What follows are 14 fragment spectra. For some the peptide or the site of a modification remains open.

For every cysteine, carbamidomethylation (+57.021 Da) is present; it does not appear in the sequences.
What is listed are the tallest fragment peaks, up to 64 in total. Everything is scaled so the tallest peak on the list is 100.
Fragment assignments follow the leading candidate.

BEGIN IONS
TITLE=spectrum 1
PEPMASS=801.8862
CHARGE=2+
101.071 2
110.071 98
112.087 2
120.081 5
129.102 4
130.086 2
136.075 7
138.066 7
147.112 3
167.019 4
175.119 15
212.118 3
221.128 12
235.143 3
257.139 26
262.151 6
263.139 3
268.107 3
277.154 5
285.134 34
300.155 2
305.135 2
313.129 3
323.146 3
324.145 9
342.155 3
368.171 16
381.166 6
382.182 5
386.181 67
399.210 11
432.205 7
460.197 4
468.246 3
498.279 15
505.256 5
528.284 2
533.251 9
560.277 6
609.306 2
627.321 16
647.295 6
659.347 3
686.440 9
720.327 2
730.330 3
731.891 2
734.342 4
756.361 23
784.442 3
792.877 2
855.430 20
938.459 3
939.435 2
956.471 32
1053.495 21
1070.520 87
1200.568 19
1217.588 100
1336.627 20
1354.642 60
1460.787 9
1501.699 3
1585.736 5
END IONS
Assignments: y10 = 1217.588, Imm-H = 110.071, y9 = 1070.520, b3 = 386.181, y11 = 1354.642, internal-FH = 285.134, y8 = 956.471, internal-FH-28 = 257.139, y6 = 756.361, y9-17 = 1053.495, y7 = 855.430, y11-18 = 1336.627, y10-17 = 1200.568, y5 = 627.321, b3-18 = 368.171, y1 = 175.119, y4 = 498.279, a2 = 221.128, y3 = 399.210, b4 = 533.251, internal-FHF = 432.205, y2 = 262.151, b5 = 647.295, y3-17 = 382.182, a4 = 505.256, Imm-F = 120.081, y12 = 1501.699, y8-18 = 938.459, b6-18 = 730.330, Imm-R-17 = 112.087, prec-18(2+) = 792.877
Proposed peptide: TFHFNTVEEVHSR
ID confidence: very strong, 99%
Alternative assignments: none
Mass error: -0.5 ppm; Order taken from the database: none

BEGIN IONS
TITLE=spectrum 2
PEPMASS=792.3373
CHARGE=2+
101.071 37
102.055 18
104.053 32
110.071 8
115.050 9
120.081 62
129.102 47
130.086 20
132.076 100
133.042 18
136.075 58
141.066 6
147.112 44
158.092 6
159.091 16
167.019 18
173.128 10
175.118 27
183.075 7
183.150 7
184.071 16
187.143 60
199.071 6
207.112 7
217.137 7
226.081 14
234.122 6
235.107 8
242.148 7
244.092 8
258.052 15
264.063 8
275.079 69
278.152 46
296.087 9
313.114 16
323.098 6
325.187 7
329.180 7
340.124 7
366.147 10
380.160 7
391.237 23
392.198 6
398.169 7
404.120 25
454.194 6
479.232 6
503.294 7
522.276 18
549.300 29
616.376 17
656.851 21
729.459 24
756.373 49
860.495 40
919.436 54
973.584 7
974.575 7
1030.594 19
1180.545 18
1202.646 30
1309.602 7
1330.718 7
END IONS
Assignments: b2 = 275.079, Imm-F = 120.081, Imm-Y = 136.075, y7 = 919.436, y6 = 756.373, y1-18 = 129.102, y2 = 278.152, y1 = 147.112, Imm-M = 104.053, b3 = 404.120, y3 = 391.237, y1-17 = 130.086, Imm-C(cam) = 133.042, y4 = 522.276, y9 = 1180.545, Imm-E = 102.055, b2-17 = 258.052, internal-EN-18 = 226.081, internal-SFM = 366.147, internal-EN = 244.092, internal-SF = 235.107, internal-SF-28 = 207.112, internal-FYS-18 = 380.160, y10 = 1309.602, internal-FYS = 398.169, internal-SFMI = 479.232, internal-FMI = 392.198
Proposed peptide: NCENFYSFMIMK
ID confidence: very strong, 99%
Alternative assignments: none
Mass error: -1.1 ppm; Order taken from the database: N1-C2, N4-F5, S7-F8

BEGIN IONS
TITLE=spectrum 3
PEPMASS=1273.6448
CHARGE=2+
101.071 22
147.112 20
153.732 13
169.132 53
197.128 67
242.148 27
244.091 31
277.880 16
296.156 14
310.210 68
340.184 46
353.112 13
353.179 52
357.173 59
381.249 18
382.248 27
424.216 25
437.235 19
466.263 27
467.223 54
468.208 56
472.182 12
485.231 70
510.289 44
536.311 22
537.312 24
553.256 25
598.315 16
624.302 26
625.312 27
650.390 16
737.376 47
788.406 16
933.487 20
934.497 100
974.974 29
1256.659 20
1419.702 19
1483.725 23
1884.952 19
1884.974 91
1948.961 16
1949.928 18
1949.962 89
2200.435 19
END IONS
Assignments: y17-64 = 1884.974, b4 = 485.231, internal-IQD = 357.173, b4-17 = 468.208, b4-18 = 467.223, b3-17 = 353.179, internal-LPE = 340.184, y4 = 510.289, b2 = 242.148, internal-PPTGL = 466.263, y5-17 = 624.302, a1 = 101.071, y1 = 147.112, y12-64 = 1419.702, y17 = 1948.961, b5 = 598.315, internal-PPT = 296.156
Proposed peptide: QIQDLPPTGLPEM(ox)NLLEMYSLK
ID confidence: weak, 55%
Alternative assignments: QIQDLPPTGLPEMNLLEM(ox)YSLK, very weak, 35%
The fragments leave the site open.

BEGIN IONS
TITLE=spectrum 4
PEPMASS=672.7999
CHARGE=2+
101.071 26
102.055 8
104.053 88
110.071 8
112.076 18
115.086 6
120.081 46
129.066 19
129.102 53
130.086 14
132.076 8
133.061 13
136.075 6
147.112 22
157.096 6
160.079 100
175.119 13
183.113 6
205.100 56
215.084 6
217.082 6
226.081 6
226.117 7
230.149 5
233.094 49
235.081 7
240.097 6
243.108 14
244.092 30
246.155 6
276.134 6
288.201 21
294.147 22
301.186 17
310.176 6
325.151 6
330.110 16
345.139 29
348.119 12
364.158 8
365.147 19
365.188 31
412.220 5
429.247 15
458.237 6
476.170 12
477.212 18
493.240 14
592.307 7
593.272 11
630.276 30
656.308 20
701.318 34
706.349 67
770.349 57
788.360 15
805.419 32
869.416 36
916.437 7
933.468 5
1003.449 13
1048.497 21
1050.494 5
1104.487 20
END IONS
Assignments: Imm-M = 104.053, y6-64 = 706.349, y6 = 770.349, a2 = 205.100, y1-18 = 129.102, b2 = 233.094, y7 = 869.416, y7-64 = 805.419, y3 = 365.188, internal-TDQ = 345.139, Imm-Q = 101.071, y1 = 147.112, y2 = 294.147, y9-64 = 1048.497, y5 = 656.308, y3-64 = 301.186, b3-18 = 330.110, y4-64 = 429.247, y1-17 = 130.086, y4 = 493.240, b3 = 348.119, y5-64 = 592.307, b2-18 = 215.084, Imm-Y = 136.075, y2-64 = 230.149
Proposed peptide: MTDQVNYQAM(ox)K
ID confidence: very strong, 99%
Alternative assignments: none
Mass error: +0.2 ppm; Order taken from the database: M1-T2

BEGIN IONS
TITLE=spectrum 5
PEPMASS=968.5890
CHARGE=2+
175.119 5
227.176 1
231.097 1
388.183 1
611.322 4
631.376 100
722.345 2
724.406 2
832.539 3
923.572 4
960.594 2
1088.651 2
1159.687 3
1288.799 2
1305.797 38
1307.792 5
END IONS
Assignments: none
Proposed peptide: not identified

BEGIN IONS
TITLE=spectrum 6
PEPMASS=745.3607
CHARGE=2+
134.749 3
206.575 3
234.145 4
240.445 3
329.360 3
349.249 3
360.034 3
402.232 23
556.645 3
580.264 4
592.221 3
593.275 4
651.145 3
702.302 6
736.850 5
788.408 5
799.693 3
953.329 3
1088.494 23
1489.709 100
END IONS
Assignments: prec = 1489.709, y4 = 402.232, b9 = 1088.494, b6 = 702.302, prec-17(2+) = 736.850, y7 = 788.408, y2 = 234.145, b10(2+) = 593.275
Proposed peptide: AREETDKEEPASK
ID confidence: strong, 90%
Alternative assignments: none
Mass error: +0.8 ppm; Order taken from the database: A1-D6, K7-E9, S12-K13

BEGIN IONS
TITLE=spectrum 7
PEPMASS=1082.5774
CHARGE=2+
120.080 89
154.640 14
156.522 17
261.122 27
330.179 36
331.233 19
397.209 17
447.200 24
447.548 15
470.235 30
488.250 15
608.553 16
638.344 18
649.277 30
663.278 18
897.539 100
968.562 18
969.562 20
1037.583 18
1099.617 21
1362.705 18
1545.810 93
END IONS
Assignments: y9 = 897.539, y14 = 1545.810, Imm-F = 120.080, b3-18 = 330.179, internal-PYWMA = 649.277, internal-PY = 261.122, internal-PYW = 447.200, y11 = 1099.617, y3 = 331.233, internal-APEV = 397.209
Proposed peptide: LSFIGTPYWMAPEVAAVALK
ID confidence: strong, 90%
Alternative assignments: none
Mass error: -1.7 ppm; Order taken from the database: L1-T6, P7-W9, M10-A11, P12-V17, A18-K20

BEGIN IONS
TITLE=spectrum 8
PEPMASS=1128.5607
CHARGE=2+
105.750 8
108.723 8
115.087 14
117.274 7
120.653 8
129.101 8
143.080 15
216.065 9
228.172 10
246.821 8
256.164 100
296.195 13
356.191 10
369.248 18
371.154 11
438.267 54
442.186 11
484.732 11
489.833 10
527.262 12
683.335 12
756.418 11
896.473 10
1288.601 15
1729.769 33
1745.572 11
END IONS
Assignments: b3 = 256.164, y3 = 438.267, b2 = 143.080, a2 = 115.087, a3 = 228.172, y1-18 = 129.101
Proposed peptide: AALYVGDLDPDVTEDMLYKK
ID confidence: weak, 60%
Alternative assignments: none

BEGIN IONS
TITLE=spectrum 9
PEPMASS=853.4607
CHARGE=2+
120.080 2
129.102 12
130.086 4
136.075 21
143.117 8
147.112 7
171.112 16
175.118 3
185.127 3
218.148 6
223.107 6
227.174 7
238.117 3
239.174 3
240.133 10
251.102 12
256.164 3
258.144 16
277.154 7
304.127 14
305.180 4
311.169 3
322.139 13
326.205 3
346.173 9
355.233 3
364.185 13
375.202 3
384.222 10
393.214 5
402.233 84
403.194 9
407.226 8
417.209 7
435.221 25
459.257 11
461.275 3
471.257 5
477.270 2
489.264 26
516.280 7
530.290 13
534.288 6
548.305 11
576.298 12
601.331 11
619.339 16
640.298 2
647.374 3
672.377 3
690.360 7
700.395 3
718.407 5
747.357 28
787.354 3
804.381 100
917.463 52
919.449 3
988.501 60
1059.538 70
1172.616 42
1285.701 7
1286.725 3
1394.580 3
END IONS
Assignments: b4 = 435.221, b3-18 = 304.127, b3 = 322.139, b5-18 = 530.290, y1-18 = 129.102, b5 = 548.305, a4 = 407.226, y1 = 147.112, b4-18 = 417.209, y2 = 218.148, y1-17 = 130.086, Imm-F = 120.080
Proposed peptide: FSSLLPGGNRRNSTAK at M+1
ID confidence: strong, 85%
Alternative assignments: none
Order taken from the database: F1-S3, P6-T14

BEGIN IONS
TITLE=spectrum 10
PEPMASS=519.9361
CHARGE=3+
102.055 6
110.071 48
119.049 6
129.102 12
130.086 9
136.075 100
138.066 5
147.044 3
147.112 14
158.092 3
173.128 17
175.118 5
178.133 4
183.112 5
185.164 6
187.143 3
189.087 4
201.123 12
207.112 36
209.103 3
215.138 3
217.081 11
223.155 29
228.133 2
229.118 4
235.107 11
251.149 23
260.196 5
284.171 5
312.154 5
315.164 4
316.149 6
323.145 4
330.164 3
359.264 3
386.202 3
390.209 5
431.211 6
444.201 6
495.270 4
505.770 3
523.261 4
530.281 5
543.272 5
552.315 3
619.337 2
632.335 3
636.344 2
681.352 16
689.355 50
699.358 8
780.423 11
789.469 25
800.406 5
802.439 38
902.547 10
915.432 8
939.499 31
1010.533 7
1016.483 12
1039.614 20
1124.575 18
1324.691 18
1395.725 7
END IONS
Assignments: Imm-H = 110.071, a2 = 173.128, y1 = 147.112, y9 = 1016.483, b2 = 201.123, y1-18 = 129.102, y1-17 = 130.086, y6 = 699.358, y8 = 915.432, internal-SEV = 316.149, y3 = 444.201, Imm-E = 102.055, internal-ITDT = 431.211, b3-18 = 312.154, y4 = 543.272, b2-18 = 183.112, y2 = 284.171, y7 = 800.406, b3 = 330.164
Proposed peptide: LSEVITDTGVVCHK
ID confidence: very strong, 99%
Alternative assignments: none
Mass error: -0.2 ppm; Order taken from the database: L1-S2, V4-I5, G9-V10

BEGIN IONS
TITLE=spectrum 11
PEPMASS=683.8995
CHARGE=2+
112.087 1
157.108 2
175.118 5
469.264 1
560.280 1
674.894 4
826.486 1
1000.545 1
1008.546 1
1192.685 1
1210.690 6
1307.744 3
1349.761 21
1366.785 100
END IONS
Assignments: prec = 1366.785, y12 = 1210.690, y1 = 175.118, prec-18(2+) = 674.894, y1-18 = 157.108, Imm-R-17 = 112.087, y10 = 1000.545, b10 = 1008.546, b9(2+) = 469.264, b12 = 1192.685
Proposed peptide: RPLLGASNQALAR
ID confidence: strong, 90%
Alternative assignments: none
Mass error: +0.3 ppm; Order taken from the database: P2-L3, L4-Q9, L11-A12

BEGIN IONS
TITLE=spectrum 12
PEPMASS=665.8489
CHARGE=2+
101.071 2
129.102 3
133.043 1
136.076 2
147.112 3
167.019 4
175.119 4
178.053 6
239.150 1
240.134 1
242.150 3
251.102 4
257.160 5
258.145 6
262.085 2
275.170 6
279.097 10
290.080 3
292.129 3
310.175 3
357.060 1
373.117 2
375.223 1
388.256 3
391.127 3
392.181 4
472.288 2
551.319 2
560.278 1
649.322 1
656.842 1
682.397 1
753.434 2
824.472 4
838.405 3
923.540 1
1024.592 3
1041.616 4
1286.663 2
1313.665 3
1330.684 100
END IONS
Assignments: prec = 1330.684, y1 = 175.119, y10 = 1041.616, y8-17 = 824.472, b3 = 391.127, b2 = 290.080, y10-17 = 1024.592, y7-17 = 753.434, b3-18 = 373.117, y4 = 472.288, a2 = 262.085, y9-17 = 923.540, y6-17 = 682.397, prec-18(2+) = 656.842, a1 = 133.043
Proposed peptide: CETVAAARPVTR
ID confidence: strong, 90%
Alternative assignments: none
Mass error: +0.7 ppm; Order taken from the database: C1-E2, V4-R8, P9-T11

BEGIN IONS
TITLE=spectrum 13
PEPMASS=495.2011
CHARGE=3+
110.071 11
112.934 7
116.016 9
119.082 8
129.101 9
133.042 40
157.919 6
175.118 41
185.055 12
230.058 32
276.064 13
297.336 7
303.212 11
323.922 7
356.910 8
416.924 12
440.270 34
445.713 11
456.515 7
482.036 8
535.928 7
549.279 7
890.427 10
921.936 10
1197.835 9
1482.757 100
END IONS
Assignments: y1 = 175.118, a1 = 133.042, y3 = 440.270, b2 = 276.064, Imm-H = 110.071, y2 = 303.212
Proposed peptide: CDTCM(ox)M(ox)NVHKR
ID confidence: strong, 90%
Alternative assignments: none
Mass error: -1.4 ppm; Order taken from the database: C1-D2, T3-V8

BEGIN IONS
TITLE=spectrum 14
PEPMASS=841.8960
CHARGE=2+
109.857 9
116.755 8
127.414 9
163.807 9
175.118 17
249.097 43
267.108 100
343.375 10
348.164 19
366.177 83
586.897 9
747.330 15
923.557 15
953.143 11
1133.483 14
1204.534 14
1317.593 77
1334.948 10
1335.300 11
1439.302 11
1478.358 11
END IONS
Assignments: b2 = 267.108, b3 = 366.177, y11 = 1317.593, b2-18 = 249.097, b3-18 = 348.164, y1 = 175.118, y5 = 747.330, y10 = 1204.534, y9 = 1133.483
Proposed peptide: EHVIANSGQFHCQR
ID confidence: strong, 90%
Alternative assignments: none
Mass error: +1.9 ppm; Order taken from the database: E1-H2, N6-Q9, F10-Q13

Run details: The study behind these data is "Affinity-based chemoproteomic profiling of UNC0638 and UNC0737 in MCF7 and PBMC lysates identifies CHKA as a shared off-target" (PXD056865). Sample from Homo sapiens. Affinity-based chemoproteomics was used to find protein targets of the G9a/GLP inhibitor UNC0638 and its inactive control UNC0737. A biotinylated UNC0638 analogue on streptavidin beads enriched binders from MCF7 or PBMC lysates pre-incubated with DMSO, UNC0638 or UNC0737 as competitors. Peptides were generated by digestion with trypsin. The experiment used Q Exactive as its mass spectrometer. Fragment m/z values are singly charged equivalents where a charge could be assigned, and as recorded otherwise.